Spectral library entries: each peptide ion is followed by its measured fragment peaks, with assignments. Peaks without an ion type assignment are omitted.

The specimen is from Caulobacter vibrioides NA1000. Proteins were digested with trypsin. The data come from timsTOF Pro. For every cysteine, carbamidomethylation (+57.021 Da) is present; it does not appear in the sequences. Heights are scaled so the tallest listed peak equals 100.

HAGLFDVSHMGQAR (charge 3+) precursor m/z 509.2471
263.100 3 internal-FD
318.181 2 internal-GLF
351.213 4 a4
374.211 3 y3
379.207 8 b4
393.687 12 y7²⁺
414.201 2 b8²⁺
431.234 39 y4
434.214 3 y8-H2O²⁺
443.218 10 y8²⁺
500.733 6 y9²⁺
526.275 6 b5
562.274 56 y5
574.266 11 y10²⁺
623.297 3 b6-H2O
641.301 32 b6
682.306 2 y6-NH3
694.838 12 y13²⁺
699.335 26 y6
712.378 7 a7
740.368 9 b7
768.355 6 y7-H2O
786.365 36 y7
799.409 2 a8
809.389 12 b8-H2O
827.400 13 b8
885.436 6 y8
946.449 6 b9-H2O
964.457 6 b9
1000.465 12 y9
1147.525 3 y10
1317.632 34 y12
1525.730 100 precursor
Assignment confidence: 0.99

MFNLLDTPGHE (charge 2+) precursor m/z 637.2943
279.116 10 b2
393.159 100 b3
439.195 96 y4
478.248 38 a4
506.244 64 b4
540.240 56 y5
591.328 34 a5
619.322 13 b5
628.780 15 precursor-NH3²⁺
655.267 58 y6
768.352 57 y7
881.436 44 y8
972.441 14 b9-NH3
995.479 74 y9
1273.596 43 precursor
Assignment confidence: 0.99

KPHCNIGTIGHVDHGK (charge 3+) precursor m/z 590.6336
341.190 7 y3
345.204 3 b3-H2O
346.676 2 y6²⁺
375.193 3 y7²⁺
431.726 3 y8²⁺
454.724 2 b8²⁺
456.218 4 y4
502.264 2 b9-H2O²⁺
523.239 2 b4
555.293 6 y5
567.299 4 y11²⁺
608.314 2 b11²⁺
624.329 2 y12²⁺
692.352 2 y6
704.343 12 y13²⁺
749.369 20 y7
774.869 3 b14-H2O²⁺
812.392 3 b15²⁺
812.875 2 y15-NH3²⁺
891.412 6 b8-NH3
908.457 2 b8
1020.515 2 y10
1544.740 34 y14
1641.800 16 y15
1769.884 100 precursor
Assignment confidence: 0.99